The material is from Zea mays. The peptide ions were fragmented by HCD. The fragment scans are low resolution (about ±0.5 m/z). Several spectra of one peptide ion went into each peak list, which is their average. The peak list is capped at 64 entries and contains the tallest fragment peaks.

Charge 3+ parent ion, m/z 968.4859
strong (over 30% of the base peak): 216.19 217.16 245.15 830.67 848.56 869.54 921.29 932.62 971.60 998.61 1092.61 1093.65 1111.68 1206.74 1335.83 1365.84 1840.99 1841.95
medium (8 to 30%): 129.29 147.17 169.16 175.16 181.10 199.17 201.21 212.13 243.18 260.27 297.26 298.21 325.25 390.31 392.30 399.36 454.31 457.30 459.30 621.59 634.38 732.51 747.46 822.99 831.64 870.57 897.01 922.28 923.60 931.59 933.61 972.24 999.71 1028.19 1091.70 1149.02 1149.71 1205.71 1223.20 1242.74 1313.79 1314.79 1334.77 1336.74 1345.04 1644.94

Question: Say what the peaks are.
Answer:
| m/z | ion |
|---|---|
| 147.17 | y1 |
| 260.27 | y2 |
| 732.51 | y6 |
| 869.54 | y7 |
| 998.61 | y8 |
| 1111.68 | y9 |
| 1242.74 | y10 |
| 1313.79 | y11 |
| 1644.94 | y14 |
| 1840.99 | y16 |
| 921.29 | y16²⁺ |
| 971.60 | y17²⁺ |
| 1028.19 | y18²⁺ |
| 747.46 | y20³⁺ |
| 1149.02 | y21²⁺ |
| 1345.04 | y24²⁺ |
| 216.19 | b2 |
| 129.29 | y1-H2O |
| 243.18 | y2-NH3 |
| 1093.65 | y9-H2O |
| 1335.83 | y24-H2O²⁺ |
| 199.17 | b2-NH3 |
| 897.01 | b17²⁺ or y24³⁺ |
| 870.57 | y7 13C |
| 999.71 | y8 13C |
| 1314.79 | y11 13C |
| 1841.95 | y16 13C |

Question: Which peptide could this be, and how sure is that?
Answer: SQPFFGGQLTPVTTEAMIEHMNNLLK (confidence 99%)

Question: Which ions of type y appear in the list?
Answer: y1, y2, y6, y7, y8, y9, y10, y11, y14, y16, y17, y18, y20, y21 and y24.

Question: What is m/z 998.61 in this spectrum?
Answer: For m/z 998.61, the assignment is y8: the last 8 residues (EHMNNLLK), charge 1+.